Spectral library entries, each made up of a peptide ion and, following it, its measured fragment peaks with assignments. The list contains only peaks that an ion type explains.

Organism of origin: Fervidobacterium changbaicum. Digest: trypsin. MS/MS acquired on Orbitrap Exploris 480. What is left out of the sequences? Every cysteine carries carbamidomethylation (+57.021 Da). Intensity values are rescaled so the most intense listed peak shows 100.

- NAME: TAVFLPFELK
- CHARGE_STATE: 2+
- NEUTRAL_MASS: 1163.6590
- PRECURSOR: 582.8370
# mass	RelativeIntensity %	assignment
992.580	24.1	y8
893.514	52.2	y7
758.429	73.4	b7-18
746.439	39.2	y6
633.359	98.4	y5
487.254	29.0	internal LPFE
389.237	7.8	y3
374.170	36.4	internal PFE
371.225	6.0	y3-18
272.159	32.7	b3
261.162	7.5	internal FL
260.196	8.6	y2
247.144	16.4	internal VF
245.128	10.4	internal PF
233.164	6.2	internal FL-28
219.149	24.0	internal VF-28
217.134	12.2	internal PF-28
174.093	6.2	b2 M+1
173.092	100.0	b2
171.112	8.8	internal AV
155.082	5.7	b2-18
147.113	6.9	y1
145.097	84.0	a2
143.118	10.7	internal AV-28
129.102	17.1	y1-18
120.081	48.3	imm. F
//
Posterior probability: 99%

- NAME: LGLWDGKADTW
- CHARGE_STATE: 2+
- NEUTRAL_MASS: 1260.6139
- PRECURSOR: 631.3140
# mass	RelativeIntensity %	assignment
978.428	8.7	y8
792.350	11.0	y7
774.345	4.5	y7-18
306.146	4.0	y2
284.197	3.7	b3
205.096	6.4	y1
171.112	68.5	b2
159.091	18.0	imm. W
143.117	100.0	a2
//
Posterior probability: 99%

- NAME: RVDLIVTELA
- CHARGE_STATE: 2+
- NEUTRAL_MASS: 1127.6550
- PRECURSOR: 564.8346
# mass	RelativeIntensity %	assignment
926.529	100.0	b8
909.509	4.3	b8-17
908.521	6.2	b8-18
898.533	33.1	a8
797.486	19.2	b7
779.476	34.8	b7-18
769.492	3.8	a7
696.441	32.5	b6
668.445	6.5	a6
597.371	59.0	b5
484.290	22.2	b4
454.764	3.3	b8-18(2+)
399.247	6.4	b7(2+)
390.243	20.5	b7-18(2+)
371.203	9.4	b3
348.723	3.5	b6(2+)
330.166	3.8	internal VTE
312.155	4.3	internal VTE-18
203.139	32.3	y2
//
Posterior probability: 99%

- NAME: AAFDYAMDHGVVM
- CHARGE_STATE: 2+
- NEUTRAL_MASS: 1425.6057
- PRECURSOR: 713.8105
# mass	RelativeIntensity %	assignment
1284.546	3.2	y11
1178.492	7.9	b11
1137.465	9.5	y10
1079.425	13.8	b10
1022.437	10.6	y9
859.375	8.7	y8
788.342	5.0	y7
542.276	5.4	y5
455.172	3.1	internal AMDH
441.155	4.1	internal MDHG
409.180	3.4	internal DHGV
405.177	5.8	b4
350.135	3.1	internal DYA
334.140	6.7	internal AFD
310.115	3.2	internal DHG
294.153	3.0	internal HGV
290.150	4.1	b3
263.102	15.8	internal FD
249.127	18.6	y2
235.108	8.3	internal YA
157.097	3.0	internal GV
150.058	25.4	y1
143.081	24.6	b2
136.076	18.0	imm. Y
129.102	6.8	internal GV-28
120.081	100.0	imm. F
//
Posterior probability: 99%